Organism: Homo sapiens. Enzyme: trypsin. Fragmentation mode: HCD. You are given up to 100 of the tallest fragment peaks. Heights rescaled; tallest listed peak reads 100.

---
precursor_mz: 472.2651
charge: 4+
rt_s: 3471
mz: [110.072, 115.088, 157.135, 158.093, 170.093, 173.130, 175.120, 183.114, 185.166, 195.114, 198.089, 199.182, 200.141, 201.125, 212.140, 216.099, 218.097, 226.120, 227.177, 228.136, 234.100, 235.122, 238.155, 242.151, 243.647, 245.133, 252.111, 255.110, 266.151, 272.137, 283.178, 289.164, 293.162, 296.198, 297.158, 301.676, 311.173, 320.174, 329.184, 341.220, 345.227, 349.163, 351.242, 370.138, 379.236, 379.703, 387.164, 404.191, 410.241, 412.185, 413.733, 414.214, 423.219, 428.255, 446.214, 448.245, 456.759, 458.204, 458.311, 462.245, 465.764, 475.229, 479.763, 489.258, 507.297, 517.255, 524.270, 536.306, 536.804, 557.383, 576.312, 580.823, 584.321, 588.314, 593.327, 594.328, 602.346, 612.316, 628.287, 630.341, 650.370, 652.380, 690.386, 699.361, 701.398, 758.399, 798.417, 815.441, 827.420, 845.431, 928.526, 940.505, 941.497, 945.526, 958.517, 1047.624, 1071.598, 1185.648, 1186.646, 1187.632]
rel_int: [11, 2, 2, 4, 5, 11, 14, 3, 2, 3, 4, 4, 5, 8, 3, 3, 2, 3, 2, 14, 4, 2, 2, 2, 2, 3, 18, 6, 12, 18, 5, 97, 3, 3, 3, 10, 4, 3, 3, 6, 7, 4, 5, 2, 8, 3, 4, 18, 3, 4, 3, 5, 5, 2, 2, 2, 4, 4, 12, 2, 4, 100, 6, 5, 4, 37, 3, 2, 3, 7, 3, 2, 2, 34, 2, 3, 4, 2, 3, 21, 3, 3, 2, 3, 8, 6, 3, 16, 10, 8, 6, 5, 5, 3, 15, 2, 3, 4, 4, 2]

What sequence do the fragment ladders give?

The neutral mass of the precursor (m/z 472.2651, 4+) is 1885.031 Da.

y ladder (C-terminus first), start = water + proton (19.018):
y1 175.120: +156.102 = R
y2 289.164: +114.044 = N
y3 404.191: +115.027 = D
y4 475.229: +71.038 = A
y5 588.314: +113.085 = L/I
y6 701.398: +113.084 = L/I
y7 815.441: +114.043 = N
y8 928.526: +113.085 = L/I
End of the y ladder to MH+: 957.51 = residues not identified by this step

Stepping through the b ions from the N-terminus, beginning from a proton (1.007):
b? 252.111: +251.104 = a gap that fits H + N (order open)
b? 349.163: +97.052 = P
b? 446.214: +97.051 = P
b? 517.255: +71.041 = A
b? 630.341: +113.086 = L/I
b? 758.399: +128.058 = Q
b? 845.431: +87.032 = S
b? 958.517: +113.086 = L/I
b? 1071.598: +113.081 = L/I
b? 1185.648: +114.050 = N

So far the sequence reads {251.104}PPALQSLLNLLADNR, with masses in place of the unread parts. Each L may be isoleucine.

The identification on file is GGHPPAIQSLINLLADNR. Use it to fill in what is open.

- GGH: calculated 251.102, observed 251.104
The peptide's calculated mass is 1885.017 Da.

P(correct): 99%
Matched peaks: 175.120: y1 +R | 289.164: y2 +N | 404.191: y3 +D | 475.229: y4 +A | 588.314: y5 +L | 701.398: y6 +L | 815.441: y7 +N | 928.526: y8 +I | 252.111: b3 +GGH | 349.163: b4 +P | 446.214: b5 +P | 517.255: b6 +A | 630.341: b7 +I | 758.399: b8 +Q | 379.703: b8^2+ | 845.431: b9 +S | 423.219: b9^2+ | 958.517: b10 +L | 479.763: b10^2+ | 1071.598: b11 +I | 536.306: b11^2+ | 1185.648: b12 +N | 593.327: b12^2+ | 158.093: y1-NH3 | 272.137: y2-NH3 | 387.164: y3-NH3 | 458.204: y4-NH3 | 798.417: y7-NH3 | 234.100: b3-H2O | 827.420: b9-H2O | 414.214: b9-H2O^2+ | 940.505: b10-H2O | 941.497: b10-NH3 | 584.321: b12-H2O^2+ | 489.258: a6 | 602.346: a7 | 173.130: internal SL-CO | 183.114: internal SL-H2O | 195.114: internal PP | 198.089: internal QS-H2O | 199.182: internal LI-CO | 200.141: internal IN-CO | 201.125: internal SL | 216.099: internal QS | 227.177: internal LI | 228.136: internal IN | 235.122: internal HP | 242.151: internal IQ | 266.151: internal PPA | 311.173: internal IQS-H2O | 329.184: internal IQS | 341.220: internal LIN | 379.236: internal PPAI | 410.241: internal PAIQ | 428.255: internal SLIN | 507.297: internal PPAIQ | 594.328: internal PPAIQS | 110.072: imm. H | 536.804: b11^2+ M+1 | 1186.646: b12 M+1
Another precursor seems to contribute: NMPQADAMVLVAR, 3+, precursor 472.58. Ions: 345.227: y3 | 458.311: y4 | 557.383: y5 | 945.526: y9